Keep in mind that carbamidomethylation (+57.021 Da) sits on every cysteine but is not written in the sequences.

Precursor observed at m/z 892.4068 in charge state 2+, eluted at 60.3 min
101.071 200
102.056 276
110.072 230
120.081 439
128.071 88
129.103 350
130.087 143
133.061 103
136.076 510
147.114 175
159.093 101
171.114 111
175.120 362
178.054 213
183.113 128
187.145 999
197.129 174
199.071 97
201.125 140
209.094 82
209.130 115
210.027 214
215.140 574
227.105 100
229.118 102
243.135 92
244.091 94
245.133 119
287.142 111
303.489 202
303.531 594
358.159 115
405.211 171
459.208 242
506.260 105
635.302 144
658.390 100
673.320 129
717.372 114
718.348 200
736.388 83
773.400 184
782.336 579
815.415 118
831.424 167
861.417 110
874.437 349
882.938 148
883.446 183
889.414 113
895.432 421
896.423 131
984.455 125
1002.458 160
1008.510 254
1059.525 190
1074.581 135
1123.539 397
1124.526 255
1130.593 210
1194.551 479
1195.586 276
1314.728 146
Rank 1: TLEDMADLIM[Oxidation]ETTER
Confidence: very high
Precursor error: -1.4 ppm | Intensity explained: 37% | Cleavages seen: 10 of 14 | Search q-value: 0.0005 | From protein: DUF47 family protein (KB449_24400, A0ABT6TQB3) | Residues: 11-25 | Neutral mass: 1782.799 Da
Peak annotations:
102.056: immonium E
175.120: y1
187.145: a2
197.129: b2-H2O
215.140: b2
287.142: y2-NH3
405.211: y3
459.208: b4
506.260: y4
635.302: y5
782.336: y6
831.424: y7-CH4SO
889.414: b8
895.432: y7
1008.510: y8
1123.539: y9

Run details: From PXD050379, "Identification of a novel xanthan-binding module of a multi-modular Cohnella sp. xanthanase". Source organism: Cohnella sp. Sample details: strain: 56 VKM B-36720; genome: JAZDQE000000000; material: culture supernatant (secretome); extract: in-gel tryptic digest. Proteolysis was carried out with trypsin. Peptides were fragmented with HCD and the spectra were recorded on Q Exactive HF.